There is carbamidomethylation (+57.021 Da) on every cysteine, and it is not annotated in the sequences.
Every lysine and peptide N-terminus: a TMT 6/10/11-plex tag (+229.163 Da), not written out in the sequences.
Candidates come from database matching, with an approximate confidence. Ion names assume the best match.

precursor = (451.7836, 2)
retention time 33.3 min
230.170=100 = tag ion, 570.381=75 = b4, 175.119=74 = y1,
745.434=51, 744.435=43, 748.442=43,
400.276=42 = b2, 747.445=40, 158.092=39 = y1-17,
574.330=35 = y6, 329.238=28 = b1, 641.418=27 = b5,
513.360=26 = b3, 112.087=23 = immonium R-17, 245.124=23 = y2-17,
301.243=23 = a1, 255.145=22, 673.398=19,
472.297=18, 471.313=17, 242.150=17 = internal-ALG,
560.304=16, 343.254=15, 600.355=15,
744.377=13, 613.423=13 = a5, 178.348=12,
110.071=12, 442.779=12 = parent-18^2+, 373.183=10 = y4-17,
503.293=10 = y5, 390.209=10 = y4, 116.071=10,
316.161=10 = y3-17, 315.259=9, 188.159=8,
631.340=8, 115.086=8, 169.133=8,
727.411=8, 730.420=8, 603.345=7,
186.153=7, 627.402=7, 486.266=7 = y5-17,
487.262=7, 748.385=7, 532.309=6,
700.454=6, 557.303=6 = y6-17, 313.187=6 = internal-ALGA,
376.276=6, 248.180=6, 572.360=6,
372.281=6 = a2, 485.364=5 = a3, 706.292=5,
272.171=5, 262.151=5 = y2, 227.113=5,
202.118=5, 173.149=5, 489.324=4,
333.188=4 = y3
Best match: VALGASR, probability 50%; or VAIGASR, probability 50%
Mass alone cannot separate the I and L versions.

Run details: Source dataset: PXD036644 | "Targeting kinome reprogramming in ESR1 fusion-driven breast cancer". Organisms in this study: Homo sapiens and Mus musculus. Sample conditions: material: patient-derived xenograft tumor; clinical group: ER-positive breast cancer; fraction: 04. Digestion of the proteins employed trypsin. Instrument: LTQ Orbitrap; fragmentation: HCD.